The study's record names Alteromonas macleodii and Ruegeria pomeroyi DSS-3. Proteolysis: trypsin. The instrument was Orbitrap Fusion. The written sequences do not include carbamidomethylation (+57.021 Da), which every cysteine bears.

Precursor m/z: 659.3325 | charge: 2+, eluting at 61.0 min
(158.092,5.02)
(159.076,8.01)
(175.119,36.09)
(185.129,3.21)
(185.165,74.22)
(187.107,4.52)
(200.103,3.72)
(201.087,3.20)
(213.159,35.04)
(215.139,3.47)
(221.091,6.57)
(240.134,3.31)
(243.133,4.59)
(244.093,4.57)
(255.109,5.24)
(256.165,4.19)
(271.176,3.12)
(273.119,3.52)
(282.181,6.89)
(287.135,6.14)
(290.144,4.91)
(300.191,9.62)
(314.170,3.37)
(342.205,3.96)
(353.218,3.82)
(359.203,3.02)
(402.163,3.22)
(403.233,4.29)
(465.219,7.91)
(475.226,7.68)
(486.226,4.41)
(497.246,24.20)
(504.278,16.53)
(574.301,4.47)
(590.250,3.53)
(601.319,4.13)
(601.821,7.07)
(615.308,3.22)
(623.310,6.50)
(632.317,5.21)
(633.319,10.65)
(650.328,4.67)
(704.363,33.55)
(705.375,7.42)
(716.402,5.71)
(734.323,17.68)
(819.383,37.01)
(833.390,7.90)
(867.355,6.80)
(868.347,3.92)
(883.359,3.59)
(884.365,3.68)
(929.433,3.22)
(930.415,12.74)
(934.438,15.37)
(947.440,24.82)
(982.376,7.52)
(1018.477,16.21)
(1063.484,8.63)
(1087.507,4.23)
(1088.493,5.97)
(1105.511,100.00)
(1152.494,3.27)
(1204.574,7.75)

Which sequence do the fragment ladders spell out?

The precursor's neutral mass is 1316.650 Da, given m/z 659.3325 and charge 2+.

Start at 19.018 (water plus a proton) and follow the y series from the C-terminus:
y1 175.119: +156.101 = R
y2 290.144: +115.025 = D
y3 403.233: +113.089 = L/I
y4 504.278: +101.045 = T
y5 633.319: +129.041 = E
y6 704.363: +71.044 = A
y7 819.383: +115.020 = D
y8 947.440: +128.057 = Q
y9 1018.477: +71.037 = A
y10 1105.511: +87.034 = S
y11 1204.574: +99.063 = V
Step from the last y ion to MH+: 113.08 = L/I

b series (read from the N-terminus; start 1.007, a proton):
b2 213.159: +212.152 = maybe L/I + V; order not shown
b3 300.191: +87.032 = S

This spectrum was matched to IVSAQDAETLDR, which has a computed mass of 1316.657 Da. These steps cannot tell L from I.

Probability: 99%
Explained peaks:
mz,ion
1105.511,y10
185.165,a2
819.383,y7
175.119,y1
213.159,b2
704.363,y6
947.440,y8
504.278,y4
1018.477,y9
930.415,y8-NH3
633.319,y5
300.191,b3
159.076,int. SA
465.219,y8-H2O²⁺
1204.574,y11
282.181,b3-H2O
287.135,int. SAQ
1088.493,y10-NH3
158.092,y1-NH3
290.144,y2
650.328,p-H2O²⁺
244.093,int. QD
187.107,int. VS
403.233,y3
1087.507,y10-H2O
353.218,b4-H2O
200.103,int. AQ
273.119,y2-NH3
215.139,int. TL
402.163,int. SAQD
929.433,y8-H2O
615.308,y5-H2O
201.087,int. AE
Likely interfering peptide: AALETVCAEAGAR (2+), giving b3 256.165, y7 734.323, y8 833.390, y9 934.438, y10 1063.484